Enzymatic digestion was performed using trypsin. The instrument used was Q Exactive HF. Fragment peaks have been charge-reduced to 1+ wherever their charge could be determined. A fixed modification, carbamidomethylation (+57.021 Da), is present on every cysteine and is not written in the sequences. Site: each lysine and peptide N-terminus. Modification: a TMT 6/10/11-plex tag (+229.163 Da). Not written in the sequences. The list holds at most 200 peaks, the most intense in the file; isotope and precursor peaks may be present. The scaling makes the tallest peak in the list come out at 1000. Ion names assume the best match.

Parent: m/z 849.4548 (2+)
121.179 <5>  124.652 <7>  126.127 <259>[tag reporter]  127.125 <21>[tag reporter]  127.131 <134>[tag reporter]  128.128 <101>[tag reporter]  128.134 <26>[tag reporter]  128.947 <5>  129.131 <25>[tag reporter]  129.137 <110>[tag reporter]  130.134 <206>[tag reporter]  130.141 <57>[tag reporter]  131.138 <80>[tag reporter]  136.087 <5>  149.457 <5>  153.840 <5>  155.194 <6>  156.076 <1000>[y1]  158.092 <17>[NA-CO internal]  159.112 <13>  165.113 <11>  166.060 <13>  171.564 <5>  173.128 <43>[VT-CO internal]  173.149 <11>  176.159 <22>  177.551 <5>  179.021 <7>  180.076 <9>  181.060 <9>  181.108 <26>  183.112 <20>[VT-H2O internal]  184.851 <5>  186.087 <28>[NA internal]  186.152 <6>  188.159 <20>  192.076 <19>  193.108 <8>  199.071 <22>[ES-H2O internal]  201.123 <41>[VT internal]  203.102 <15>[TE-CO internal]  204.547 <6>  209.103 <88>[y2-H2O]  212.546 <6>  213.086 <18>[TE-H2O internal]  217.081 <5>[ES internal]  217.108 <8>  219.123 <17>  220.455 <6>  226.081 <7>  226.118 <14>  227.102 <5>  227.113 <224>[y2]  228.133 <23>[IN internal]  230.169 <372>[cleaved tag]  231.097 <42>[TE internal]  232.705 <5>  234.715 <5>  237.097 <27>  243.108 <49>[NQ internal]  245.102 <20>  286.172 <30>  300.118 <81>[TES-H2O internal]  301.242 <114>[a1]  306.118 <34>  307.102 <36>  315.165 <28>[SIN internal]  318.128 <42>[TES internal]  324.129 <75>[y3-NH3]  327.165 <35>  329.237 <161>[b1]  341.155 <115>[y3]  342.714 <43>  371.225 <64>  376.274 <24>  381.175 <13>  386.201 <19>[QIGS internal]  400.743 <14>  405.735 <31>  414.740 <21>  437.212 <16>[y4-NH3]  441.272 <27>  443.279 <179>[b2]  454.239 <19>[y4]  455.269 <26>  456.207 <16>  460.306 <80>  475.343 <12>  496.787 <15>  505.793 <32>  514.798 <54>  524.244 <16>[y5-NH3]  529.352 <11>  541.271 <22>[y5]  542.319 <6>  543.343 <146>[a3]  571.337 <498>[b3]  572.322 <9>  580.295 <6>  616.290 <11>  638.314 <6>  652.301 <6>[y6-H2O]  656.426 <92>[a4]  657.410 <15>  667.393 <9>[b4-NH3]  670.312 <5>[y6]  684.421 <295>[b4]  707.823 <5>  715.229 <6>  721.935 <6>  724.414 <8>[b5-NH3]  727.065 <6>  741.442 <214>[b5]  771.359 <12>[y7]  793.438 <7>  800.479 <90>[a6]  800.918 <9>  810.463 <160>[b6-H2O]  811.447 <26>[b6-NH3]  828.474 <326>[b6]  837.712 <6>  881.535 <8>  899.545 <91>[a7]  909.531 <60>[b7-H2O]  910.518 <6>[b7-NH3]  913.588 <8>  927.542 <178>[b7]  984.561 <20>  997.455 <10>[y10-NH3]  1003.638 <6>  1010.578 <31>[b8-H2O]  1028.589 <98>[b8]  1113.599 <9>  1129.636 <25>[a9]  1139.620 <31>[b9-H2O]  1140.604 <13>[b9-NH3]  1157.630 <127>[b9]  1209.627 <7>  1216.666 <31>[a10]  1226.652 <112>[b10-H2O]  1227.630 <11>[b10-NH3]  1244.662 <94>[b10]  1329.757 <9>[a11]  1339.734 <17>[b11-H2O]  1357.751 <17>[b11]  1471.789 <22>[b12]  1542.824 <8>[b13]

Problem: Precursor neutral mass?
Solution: Neutral mass: 1696.895 Da; formula: (m/z − 1.00728) × 2.

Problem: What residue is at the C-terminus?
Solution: It is histidine (H).

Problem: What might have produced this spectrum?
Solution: VNQIGSVTESINAH
Match confidence: 99%

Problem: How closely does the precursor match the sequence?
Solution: The error is +0.2 ppm, given a calculated m/z of 849.4546.

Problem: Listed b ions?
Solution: b1, b2, b3, b4, b5, b6, b7, b8, b9, b10, b11, b12 and b13.

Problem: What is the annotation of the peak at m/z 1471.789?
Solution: That peak, m/z 1471.789, is b12: the first 12 residues (VNQIGSVTESIN), charge 1+.